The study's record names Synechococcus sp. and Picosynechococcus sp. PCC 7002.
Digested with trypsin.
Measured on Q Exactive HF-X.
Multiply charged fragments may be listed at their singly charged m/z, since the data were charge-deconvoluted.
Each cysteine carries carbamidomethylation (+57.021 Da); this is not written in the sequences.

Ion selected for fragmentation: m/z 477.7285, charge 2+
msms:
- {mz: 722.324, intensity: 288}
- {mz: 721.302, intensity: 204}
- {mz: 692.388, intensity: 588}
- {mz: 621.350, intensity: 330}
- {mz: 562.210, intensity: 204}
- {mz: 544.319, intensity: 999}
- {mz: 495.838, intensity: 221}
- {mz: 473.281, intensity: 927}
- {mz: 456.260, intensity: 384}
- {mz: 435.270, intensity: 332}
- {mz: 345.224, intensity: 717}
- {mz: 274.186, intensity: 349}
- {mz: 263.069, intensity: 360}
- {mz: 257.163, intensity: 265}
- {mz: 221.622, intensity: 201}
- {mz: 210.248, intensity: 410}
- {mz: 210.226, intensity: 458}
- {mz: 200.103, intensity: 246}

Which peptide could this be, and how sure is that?
DM[Oxidation]AWFLR - 0.98

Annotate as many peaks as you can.
b2 263.069, y3 435.270, y4 621.350, y5 692.388